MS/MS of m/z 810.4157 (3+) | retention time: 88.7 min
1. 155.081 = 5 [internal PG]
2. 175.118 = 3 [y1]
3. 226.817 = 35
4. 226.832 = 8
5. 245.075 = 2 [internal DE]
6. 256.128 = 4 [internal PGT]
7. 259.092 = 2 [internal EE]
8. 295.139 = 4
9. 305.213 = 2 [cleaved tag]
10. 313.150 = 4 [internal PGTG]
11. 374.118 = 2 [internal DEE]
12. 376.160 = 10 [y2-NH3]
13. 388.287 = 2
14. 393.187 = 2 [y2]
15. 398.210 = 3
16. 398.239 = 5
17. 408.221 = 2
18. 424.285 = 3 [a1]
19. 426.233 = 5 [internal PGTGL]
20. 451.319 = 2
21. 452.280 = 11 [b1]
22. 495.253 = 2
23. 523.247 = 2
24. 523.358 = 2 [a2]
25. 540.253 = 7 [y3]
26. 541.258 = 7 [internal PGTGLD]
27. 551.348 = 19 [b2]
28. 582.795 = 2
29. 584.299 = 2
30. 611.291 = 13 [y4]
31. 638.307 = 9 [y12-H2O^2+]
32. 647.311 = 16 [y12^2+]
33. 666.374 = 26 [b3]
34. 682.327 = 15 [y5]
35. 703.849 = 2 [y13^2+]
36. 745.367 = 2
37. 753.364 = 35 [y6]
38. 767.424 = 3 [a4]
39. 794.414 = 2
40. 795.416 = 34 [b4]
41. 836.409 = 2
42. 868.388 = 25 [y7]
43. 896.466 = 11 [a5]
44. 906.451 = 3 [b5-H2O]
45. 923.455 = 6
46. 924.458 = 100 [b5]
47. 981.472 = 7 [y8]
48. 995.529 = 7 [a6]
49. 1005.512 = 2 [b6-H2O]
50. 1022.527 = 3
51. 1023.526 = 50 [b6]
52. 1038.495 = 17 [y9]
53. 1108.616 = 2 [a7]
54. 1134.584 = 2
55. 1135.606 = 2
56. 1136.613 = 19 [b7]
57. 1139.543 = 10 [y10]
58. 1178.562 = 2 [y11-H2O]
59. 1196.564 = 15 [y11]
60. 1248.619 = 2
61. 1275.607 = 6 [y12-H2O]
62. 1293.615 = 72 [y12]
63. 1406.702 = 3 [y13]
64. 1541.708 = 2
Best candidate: [TMTpro]-FVDEEVLPGTGLDAAAFW[Dioxidation]R
Confidence: very likely, 90%
Mods: a TMTpro tag on the N-terminus and dioxidation on W18; Precursor error: +0.7 ppm; Explained intensity: 87%; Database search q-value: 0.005; Residues whose order the peaks leave open: none

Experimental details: Protease used: trypsin. Instrument | Orbitrap Fusion Lumos.